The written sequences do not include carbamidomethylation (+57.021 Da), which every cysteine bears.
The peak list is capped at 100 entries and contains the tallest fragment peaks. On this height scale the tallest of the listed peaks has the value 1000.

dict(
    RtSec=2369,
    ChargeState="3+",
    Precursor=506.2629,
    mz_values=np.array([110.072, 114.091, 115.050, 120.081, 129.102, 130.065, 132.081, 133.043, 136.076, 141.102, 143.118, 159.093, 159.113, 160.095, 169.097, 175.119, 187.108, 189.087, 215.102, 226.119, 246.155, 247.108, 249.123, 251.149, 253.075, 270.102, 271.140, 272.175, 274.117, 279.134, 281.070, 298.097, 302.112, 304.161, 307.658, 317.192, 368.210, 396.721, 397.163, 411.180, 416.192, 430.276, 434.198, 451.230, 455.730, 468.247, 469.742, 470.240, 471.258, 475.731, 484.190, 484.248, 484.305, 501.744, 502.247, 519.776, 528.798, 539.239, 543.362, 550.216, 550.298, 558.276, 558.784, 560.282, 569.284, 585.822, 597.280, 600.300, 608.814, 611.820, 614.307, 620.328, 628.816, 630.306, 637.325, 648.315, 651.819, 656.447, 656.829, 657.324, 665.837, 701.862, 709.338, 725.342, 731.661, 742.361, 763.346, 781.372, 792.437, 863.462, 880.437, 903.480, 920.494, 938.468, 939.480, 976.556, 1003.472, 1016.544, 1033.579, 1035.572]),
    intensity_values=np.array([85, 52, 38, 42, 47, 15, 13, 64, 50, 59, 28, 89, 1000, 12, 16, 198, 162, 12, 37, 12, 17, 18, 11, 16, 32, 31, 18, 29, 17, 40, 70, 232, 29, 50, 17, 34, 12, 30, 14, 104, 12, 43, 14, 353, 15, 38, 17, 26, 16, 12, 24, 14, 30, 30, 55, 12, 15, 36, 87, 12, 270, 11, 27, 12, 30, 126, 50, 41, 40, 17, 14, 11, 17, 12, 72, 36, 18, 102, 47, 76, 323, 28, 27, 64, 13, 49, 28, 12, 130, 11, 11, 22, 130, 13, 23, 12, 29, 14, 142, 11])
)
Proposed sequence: SVCHLQK[GG]VFER
Estimated confidence: 99%
Not ruled out: none
Modifications: a diglycine remnant of ubiquitin on K7 | Molecular formula: C65H105N21O19S | Precursor mass error: +3.4 ppm | Bond coverage: 9 of 10 | Source protein: Annexin A2 (Anxa2, P07356) | Protein positions: 221-231 | Order not shown by the fragments: S1-V2
Peak labels:
m/z 175.119: y1
m/z 304.161: y2
m/z 451.230: y3
m/z 226.119: y3(2+)
m/z 550.298: y4
m/z 792.437: y5
m/z 396.721: y5(2+)
m/z 920.494: y6
m/z 1033.579: y7
m/z 585.822: y8(2+)
m/z 665.837: y9(2+)
m/z 187.108: b2
m/z 597.280: b5
m/z 725.342: b6
m/z 1016.544: y7-17
m/z 656.829: y9-18(2+)
m/z 657.324: y9-17(2+)
m/z 169.097: b2-18
m/z 475.731: b7-17(2+)
m/z 159.113: a2
m/z 569.284: a5
m/z 251.149: internal-HL
m/z 270.102: internal-CH-28
m/z 298.097: internal-CH
m/z 397.163: internal-VCH
m/z 411.180: internal-CHL
m/z 539.239: internal-CHLQ
m/z 110.072: H immonium
m/z 120.081: F immonium
m/z 133.043: C(cam) immonium

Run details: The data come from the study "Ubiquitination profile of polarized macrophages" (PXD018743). The material is from Mus musculus. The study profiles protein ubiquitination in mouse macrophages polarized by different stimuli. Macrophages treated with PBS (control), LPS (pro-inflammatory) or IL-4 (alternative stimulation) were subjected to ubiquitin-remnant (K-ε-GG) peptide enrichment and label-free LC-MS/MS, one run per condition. Sample details: material: macrophages; treatment: lipopolysaccharide; extract: K-ε-GG ubiquitin remnant peptide enrichment. Protease: trypsin. The instrument in this experiment was Q Exactive; ions were fragmented by HCD.